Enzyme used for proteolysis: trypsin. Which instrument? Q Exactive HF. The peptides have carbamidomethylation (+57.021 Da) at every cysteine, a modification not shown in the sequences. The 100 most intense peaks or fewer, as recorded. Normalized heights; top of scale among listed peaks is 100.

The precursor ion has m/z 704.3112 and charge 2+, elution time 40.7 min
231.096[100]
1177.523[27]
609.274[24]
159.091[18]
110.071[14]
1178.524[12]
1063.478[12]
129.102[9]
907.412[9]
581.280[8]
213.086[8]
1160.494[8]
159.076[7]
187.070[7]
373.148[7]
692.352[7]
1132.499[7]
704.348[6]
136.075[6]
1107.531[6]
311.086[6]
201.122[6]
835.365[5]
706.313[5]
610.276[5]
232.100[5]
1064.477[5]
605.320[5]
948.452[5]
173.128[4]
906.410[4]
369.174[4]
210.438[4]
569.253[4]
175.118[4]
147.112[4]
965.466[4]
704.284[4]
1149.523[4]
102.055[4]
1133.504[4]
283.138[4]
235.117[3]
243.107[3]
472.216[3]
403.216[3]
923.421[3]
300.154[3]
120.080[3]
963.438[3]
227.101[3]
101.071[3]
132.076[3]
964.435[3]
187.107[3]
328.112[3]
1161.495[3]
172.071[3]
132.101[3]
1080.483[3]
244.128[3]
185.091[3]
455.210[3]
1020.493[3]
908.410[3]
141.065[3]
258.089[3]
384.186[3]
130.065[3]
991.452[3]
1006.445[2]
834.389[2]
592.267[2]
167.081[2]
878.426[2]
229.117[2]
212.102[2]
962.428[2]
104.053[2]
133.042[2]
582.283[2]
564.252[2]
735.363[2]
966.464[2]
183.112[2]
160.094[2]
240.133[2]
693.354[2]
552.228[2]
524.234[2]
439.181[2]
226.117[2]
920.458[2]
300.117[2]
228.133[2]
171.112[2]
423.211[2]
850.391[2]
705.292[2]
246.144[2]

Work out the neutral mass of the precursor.
The value is 1406.608 Da, the product of (m/z − 1.00728) and 2.

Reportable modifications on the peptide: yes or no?
No, none to report.

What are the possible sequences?
GEWVHPEIDNPD (0.99)

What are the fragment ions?
231.10 y2 +PD; 187.07 b2 +GE; 373.15 b3 +W; 472.22 b4 +V; 609.27 b5 +H; 835.37 b7 +PE; 948.45 b8 +I; 1063.48 b9 +D; 1177.52 b10 +N; 213.09 y2-18; 328.11 y3-17; 1160.49 b10-17; 159.08 a2; 581.28 a5; 920.46 a8; 1149.52 a10; 201.12 internal ID-28; 212.10 internal NP; 227.10 internal PE; 229.12 internal ID; 235.12 internal HP; 423.21 internal WVH; 455.21 internal PEID; 569.25 internal PEIDN; 102.06 immonium E; 110.07 immonium H; 159.09 immonium W; 160.09 immonium W iso1; 232.10 y2 iso1; 582.28 a5 iso1; 610.28 b5 iso1; 1064.48 b9 iso1; 1161.50 b10-17 iso1; 1178.52 b10 iso1

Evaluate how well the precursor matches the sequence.
Referenced to the computed m/z of 704.3124, the error is -1.7 ppm.

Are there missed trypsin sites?
It has none.